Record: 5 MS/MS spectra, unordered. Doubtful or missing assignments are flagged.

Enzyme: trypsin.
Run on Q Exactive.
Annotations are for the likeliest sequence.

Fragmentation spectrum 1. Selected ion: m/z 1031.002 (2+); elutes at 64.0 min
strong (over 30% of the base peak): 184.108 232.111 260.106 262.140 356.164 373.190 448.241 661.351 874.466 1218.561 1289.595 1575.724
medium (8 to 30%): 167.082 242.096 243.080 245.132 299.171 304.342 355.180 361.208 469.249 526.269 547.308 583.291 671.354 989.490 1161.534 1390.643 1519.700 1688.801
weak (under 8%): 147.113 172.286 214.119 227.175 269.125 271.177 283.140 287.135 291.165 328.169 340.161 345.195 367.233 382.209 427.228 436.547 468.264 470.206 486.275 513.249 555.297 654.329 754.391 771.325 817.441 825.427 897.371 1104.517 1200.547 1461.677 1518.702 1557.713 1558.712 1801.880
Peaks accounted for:
y1 +K: 147.113
y2 +D: 262.140
y3 +V: 361.208
y4 +S: 448.241
y5 +V: 547.308
y6 +N: 661.351
y8 +GV: 817.441
y9 +G: 874.466
y10 +D: 989.490
y11 +D: 1104.517
y12 +G: 1161.534
y13 +G: 1218.561
y14 +A: 1289.595
y15 +T: 1390.643
y16 +A: 1461.677
y17 +G: 1518.702
y18 +G: 1575.724
y19 +L: 1688.801
y20 +L: 1801.880
b2 +QM: 260.106
b3 +L: 373.190
b4 +L: 486.275
b7 +GGA: 671.354
y13-H2O: 1200.547
y18-H2O: 1557.713
b2-H2O: 242.096
b2-NH3: 243.080
b3-H2O: 355.180
b3-NH3: 356.164
b4-H2O: 468.264
b4-NH3: 469.249
b5-NH3: 526.269
b6-NH3: 583.291
b7-NH3: 654.329
b8-H2O: 754.391
b9-H2O: 825.427
a2: 232.111
a3: 345.195
internal VN: 214.119
internal LL: 227.175
internal ML: 245.132
internal GGAT: 287.135
internal LGGA: 299.171
y18-H2O isotope: 1558.712
Call: QMLLGGATAGGDDGGVNVSVDK
Chance of being right: 75%

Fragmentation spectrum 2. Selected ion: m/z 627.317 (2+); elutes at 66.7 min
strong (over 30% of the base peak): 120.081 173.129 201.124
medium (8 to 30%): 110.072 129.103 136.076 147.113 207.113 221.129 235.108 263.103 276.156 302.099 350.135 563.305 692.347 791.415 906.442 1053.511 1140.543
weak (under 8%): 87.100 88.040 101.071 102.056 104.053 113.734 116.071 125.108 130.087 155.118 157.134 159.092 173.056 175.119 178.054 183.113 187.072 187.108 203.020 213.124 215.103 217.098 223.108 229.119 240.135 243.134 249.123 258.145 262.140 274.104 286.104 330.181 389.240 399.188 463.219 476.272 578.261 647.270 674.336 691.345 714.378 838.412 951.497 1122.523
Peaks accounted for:
y1 +K: 147.113
y2 +E: 276.156
y3 +I: 389.240
y4 +S: 476.272
y5 +S: 563.305
y6 +E: 692.347
y7 +V: 791.415
y8 +D: 906.442
y9 +F: 1053.511
y10 +S: 1140.543
b2 +LS: 201.124
b4 +FD: 463.219
y1-H2O: 129.103
y1-NH3: 130.087
y2-H2O: 258.145
y6-H2O: 674.336
y10-H2O: 1122.523
b2-H2O: 183.113
b3-H2O: 330.181
a2: 173.129
internal DV-CO: 187.108
internal SF-CO: 207.113
internal DV: 215.103
internal SF-H2O: 217.098
internal VE: 229.119
internal SF: 235.108
internal IE: 243.134
internal FD: 263.103
internal SFD: 350.135
imm. D: 88.040
imm. E: 102.056
imm. F: 120.081
Call: LSFDVESSIEK
Chance of being right: 75%

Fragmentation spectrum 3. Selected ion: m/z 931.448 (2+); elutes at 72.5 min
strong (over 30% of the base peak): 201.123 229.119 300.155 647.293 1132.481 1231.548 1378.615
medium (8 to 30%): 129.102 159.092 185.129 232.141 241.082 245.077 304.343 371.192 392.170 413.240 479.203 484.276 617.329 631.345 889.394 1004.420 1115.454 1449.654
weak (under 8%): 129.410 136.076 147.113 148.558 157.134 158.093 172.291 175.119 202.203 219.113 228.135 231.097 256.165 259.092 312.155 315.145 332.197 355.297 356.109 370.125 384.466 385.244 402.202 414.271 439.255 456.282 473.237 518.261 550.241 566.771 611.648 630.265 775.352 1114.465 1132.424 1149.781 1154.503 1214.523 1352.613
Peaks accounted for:
y1 +R: 175.119
y2 +G: 232.141
y3 +C(+57.02): 392.170
y4 +S: 479.203
y5 +A: 550.241
y6 +P: 647.293
y7 +Q: 775.352
y8 +N: 889.394
y9 +D: 1004.420
y10 +Q: 1132.481
y11 +V: 1231.548
y12 +F: 1378.615
y13 +A: 1449.654
b2 +DI: 229.119
b3 +A: 300.155
b4 +L: 413.240
b5 +A: 484.276
b6 +F: 631.345
y1-NH3: 158.093
y6-NH3: 630.265
y10-H2O: 1114.465
y10-NH3: 1115.454
y11-NH3: 1214.523
a2: 201.123
a4: 385.244
a5: 456.282
internal IA-CO: 157.134
internal IA: 185.129
internal AF: 219.113
internal VQ: 228.135
internal ALA: 256.165
internal LAF: 332.197
Call: DIALAFVQDNQPASC(+57.02)GR
Chance of being right: 75%

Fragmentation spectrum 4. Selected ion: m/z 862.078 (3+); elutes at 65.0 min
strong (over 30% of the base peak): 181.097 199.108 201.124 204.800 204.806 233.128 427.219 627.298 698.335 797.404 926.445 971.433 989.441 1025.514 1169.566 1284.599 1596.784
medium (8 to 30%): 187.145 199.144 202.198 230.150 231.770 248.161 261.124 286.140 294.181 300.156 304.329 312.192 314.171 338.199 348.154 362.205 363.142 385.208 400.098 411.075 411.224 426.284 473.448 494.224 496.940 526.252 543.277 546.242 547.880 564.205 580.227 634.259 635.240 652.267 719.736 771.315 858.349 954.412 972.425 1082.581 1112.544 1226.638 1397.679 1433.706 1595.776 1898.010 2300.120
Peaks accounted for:
y2 +TK: 248.161
y3 +Y: 411.224
y4 +D: 526.252
y5 +T: 627.298
y6 +A: 698.335
y7 +V: 797.404
y8 +E: 926.445
y9 +V: 1025.514
y10 +S: 1112.544
y11 +G: 1169.566
y12 +D: 1284.599
y13 +I: 1397.679
y15 +PT: 1595.776
b6: 652.267
b9 +HSL: 989.441
y2-H2O: 230.150
b3-H2O: 363.142
b5-NH3: 564.205
b6-H2O: 634.259
b6-NH3: 635.240
b7-H2O: 771.315
b8-H2O: 858.349
b9-H2O: 971.433
b9-NH3: 972.425
internal PT-H2O: 181.097
internal PT: 199.108
internal SL: 201.124
internal IDG: 286.140
internal LPT-H2O: 294.181
internal EVA: 300.156
internal LPT: 312.192
internal PTID: 427.219
Call: QDHEAAHSLPTIDGSVEVATDYTK
Chance of being right: 75%

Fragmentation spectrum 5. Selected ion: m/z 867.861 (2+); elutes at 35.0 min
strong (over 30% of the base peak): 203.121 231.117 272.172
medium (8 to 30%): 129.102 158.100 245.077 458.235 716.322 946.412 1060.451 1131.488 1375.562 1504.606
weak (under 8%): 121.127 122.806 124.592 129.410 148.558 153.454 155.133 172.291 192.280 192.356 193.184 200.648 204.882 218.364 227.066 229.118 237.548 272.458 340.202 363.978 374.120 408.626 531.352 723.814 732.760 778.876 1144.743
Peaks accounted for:
y2 +PR: 272.172
y4 +GE: 458.235
y6 +EE: 716.322
y8 +TE: 946.412
y9 +N: 1060.451
y10 +A: 1131.488
y12 +DE: 1375.562
y13 +E: 1504.606
b2 +MV: 231.117
a2: 203.121
internal ED-H2O: 227.066
internal VE: 229.118
internal ED: 245.077
internal EDE: 374.120
Call: MVEDEANTEEEGEPR
Chance of being right: 75%